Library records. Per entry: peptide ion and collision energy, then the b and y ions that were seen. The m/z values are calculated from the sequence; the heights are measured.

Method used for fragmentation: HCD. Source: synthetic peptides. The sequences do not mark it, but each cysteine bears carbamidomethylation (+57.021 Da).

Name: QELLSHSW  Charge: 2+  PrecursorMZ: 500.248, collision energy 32
[205.097,38%] [y1]
[258.108,28%] [b2]
[292.129,53%] [y2]
[315.156,7%] [y5 2+]
[354.687,4%] [b6 2+]
[371.193,11%] [b3]
[371.698,7%] [y6 2+]
[398.203,21%] [b7 2+]
[429.188,40%] [y3]
[516.220,100%] [y4]
[629.304,76%] [y5]
[742.388,51%] [y6]
[795.400,13%] [b7]
[871.431,9%] [y7]

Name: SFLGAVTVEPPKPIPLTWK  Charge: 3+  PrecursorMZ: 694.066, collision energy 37
[147.113,30%] [y1]
[235.108,99%] [b2]
[333.192,38%] [y2]
[348.192,8%] [b3]
[405.213,4%] [b4]
[434.240,25%] [y3]
[476.250,9%] [b5]
[540.334,6%] [y9 2+]
[547.324,6%] [y4]
[588.861,76%] [y10 2+]
[644.377,94%] [y5]
[753.440,14%] [y13 2+]
[802.974,5%] [y14 2+]
[854.513,61%] [y7]
[867.003,8%] [y16 2+]
[982.608,10%] [y8]
[1079.661,18%] [y9]
[1176.714,100%] [y10]
[1305.757,11%] [y11]
[1404.825,6%] [y12]

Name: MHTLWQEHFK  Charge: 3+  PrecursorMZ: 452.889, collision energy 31
[147.113,31%] [y1]
[216.124,3%] [y3 2+]
[269.107,100%] [b2]
[294.181,43%] [y2]
[335.163,9%] [b5 2+]
[370.154,38%] [b3]
[431.240,40%] [y3]
[437.714,11%] [y6 2+]
[483.238,16%] [b4]
[494.256,4%] [y7 2+]
[544.780,7%] [y8 2+]
[560.283,35%] [y4]
[605.777,3%] [b9 2+]
[613.309,10%] [y9 2+]
[669.318,8%] [b5]
[688.341,36%] [y5]
[874.421,45%] [y6]
[926.419,3%] [b7]
[987.505,8%] [y7]
[1088.552,3%] [y8]

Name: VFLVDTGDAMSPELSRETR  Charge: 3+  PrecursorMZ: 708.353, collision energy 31
[175.119,30%] [y1]
[247.144,81%] [b2]
[276.167,16%] [y2]
[360.228,31%] [b3]
[381.217,8%] [y6 2+]
[494.265,5%] [y8 2+]
[603.301,14%] [y10 2+]
[638.819,39%] [y11 2+]
[696.333,14%] [y12 2+]
[724.844,32%] [y13 2+]
[775.367,60%] [y14 2+]
[832.881,100%] [y15 2+]
[847.420,48%] [b8]
[882.415,81%] [y16 2+]
[890.469,16%] [y7]
[918.457,9%] [b9]
[938.957,68%] [y17 2+]
[1012.491,10%] [y18 2+]

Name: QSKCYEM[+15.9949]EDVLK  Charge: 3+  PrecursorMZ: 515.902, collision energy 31
[147.113,100%] [y1]
[216.098,4%] [b2]
[260.197,54%] [y2]
[344.193,9%] [b3]
[359.265,39%] [y3]
[398.668,3%] [b6 2+]
[474.292,41%] [y4]
[504.223,23%] [b4]
[521.742,2%] [y8 2+]
[594.221,11%] [b9 2+]
[603.335,78%] [y5]
[665.805,14%] [y10 2+]
[667.287,2%] [b5]
[700.297,6%] [b11 2+]
[709.321,26%] [y11 2+]
[750.370,68%] [y6]
[879.413,15%] [y7]
[1042.476,6%] [y8]
[1187.434,2%] [b9]
[1202.507,7%] [y9]

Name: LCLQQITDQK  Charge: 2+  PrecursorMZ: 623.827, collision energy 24
[147.113,9%] [y1]
[274.122,86%] [b2]
[275.171,19%] [y2]
[387.206,22%] [b3]
[390.198,19%] [y3]
[430.727,1%] [y7 2+]
[487.269,8%] [y8 2+]
[491.246,37%] [y4]
[515.265,11%] [b4]
[567.285,39%] [y9 2+]
[604.330,18%] [y5]
[643.323,14%] [b5]
[732.389,31%] [y6]
[756.407,16%] [b6]
[857.455,5%] [b7]
[860.447,43%] [y7]
[972.482,10%] [b8]
[973.531,100%] [y8]
[1100.541,4%] [b9]
[1133.562,8%] [y9]

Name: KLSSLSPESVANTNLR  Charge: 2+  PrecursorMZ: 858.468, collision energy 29
[175.119,5%] [y1]
[242.186,6%] [b2]
[288.203,1%] [y2]
[329.218,8%] [b3]
[402.246,2%] [y3]
[416.250,4%] [b4]
[503.294,4%] [y4]
[529.334,14%] [b5]
[550.788,4%] [y10 2+]
[594.304,2%] [y11 2+]
[616.366,23%] [b6]
[688.374,13%] [y6]
[713.419,1%] [b7]
[787.442,5%] [y7]
[842.462,4%] [b8]
[874.474,15%] [y8]
[929.494,2%] [b9]
[1003.517,6%] [y9]
[1028.562,3%] [b10]
[1100.569,100%] [y10]
[1187.601,67%] [y11]
[1300.686,12%] [y12]
[1387.718,15%] [y13]
[1474.750,30%] [y14]
[1587.834,9%] [y15]

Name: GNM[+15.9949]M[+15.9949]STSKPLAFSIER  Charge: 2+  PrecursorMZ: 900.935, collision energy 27
[172.072,2%] [b2]
[175.119,16%] [y1]
[304.162,5%] [y2]
[319.107,11%] [b3]
[417.246,5%] [y3]
[466.142,5%] [b4]
[504.278,13%] [y4]
[553.174,4%] [b5]
[651.346,14%] [y5]
[654.222,3%] [b6]
[668.367,2%] [y12 2+]
[722.383,14%] [y6]
[741.254,3%] [b7]
[741.885,8%] [y13 2+]
[815.402,11%] [y14 2+]
[835.467,5%] [y7]
[872.424,3%] [y15 2+]
[932.520,100%] [y8]
[1060.615,14%] [y9]
[1147.647,19%] [y10]
[1150.523,2%] [b11]
[1248.695,14%] [y11]
[1297.592,3%] [b12]
[1335.727,15%] [y12]
[1482.762,2%] [y13]
[1626.750,3%] [b15]

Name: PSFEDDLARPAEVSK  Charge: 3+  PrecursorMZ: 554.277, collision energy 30
[147.113,17%] [y1]
[185.092,24%] [b2]
[234.145,20%] [y2]
[332.160,3%] [b3]
[333.213,9%] [y3]
[461.203,4%] [b4]
[462.256,1%] [y4]
[485.788,15%] [y9 2+]
[516.243,2%] [b9 2+]
[543.301,13%] [y10 2+]
[576.230,3%] [b5]
[600.288,2%] [b11 2+]
[600.815,15%] [y11 2+]
[630.346,7%] [y6]
[664.810,16%] [b12 2+]
[665.336,32%] [y12 2+]
[691.257,4%] [b6]
[714.344,6%] [b13 2+]
[738.870,66%] [y13 2+]
[757.860,2%] [b14 2+]
[782.386,100%] [y14 2+]
[786.447,3%] [y7]
[857.484,3%] [y8]
[970.568,2%] [y9]
[1031.479,2%] [b9]
[1085.595,1%] [y10]
[1200.622,2%] [y11]
[1328.612,1%] [b12]
[1329.664,2%] [y12]

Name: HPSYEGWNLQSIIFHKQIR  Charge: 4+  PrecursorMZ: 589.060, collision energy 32
[175.119,12%] [y1]
[235.119,44%] [b2]
[288.203,4%] [y2]
[307.632,1%] [b5 2+]
[322.151,3%] [b3]
[336.143,1%] [b6 2+]
[341.211,13%] [y5 2+]
[414.746,21%] [y6 2+]
[416.262,14%] [y3]
[429.182,10%] [b7 2+]
[471.288,26%] [y7 2+]
[485.214,10%] [b4]
[486.204,5%] [b8 2+]
[527.830,15%] [y8 2+]
[542.746,5%] [b9 2+]
[544.357,25%] [y4]
[571.346,100%] [y9 2+]
[614.257,20%] [b5]
[635.375,52%] [y10 2+]
[671.278,58%] [b6]
[681.415,36%] [y5]
[691.917,41%] [y11 2+]
[748.938,30%] [y12 2+]
[828.484,49%] [y6]
[857.358,25%] [b7]
[941.568,28%] [y7]
[971.401,32%] [b8]
[1054.652,7%] [y8]
[1084.485,3%] [b9]
[1141.684,12%] [y9]
[1269.743,1%] [y10]

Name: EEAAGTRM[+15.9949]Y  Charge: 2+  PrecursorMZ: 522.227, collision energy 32
[182.081,8%] [y1]
[259.092,24%] [b2]
[322.147,2%] [y5 2+]
[329.117,3%] [y2]
[330.130,10%] [b3]
[357.666,6%] [y6 2+]
[358.172,2%] [b7 2+]
[393.184,2%] [y7 2+]
[485.218,10%] [y3]
[586.265,16%] [y4]
[643.287,100%] [y5]
[714.324,51%] [y6]
[715.337,14%] [b7]
[785.361,48%] [y7]
[914.404,3%] [y8]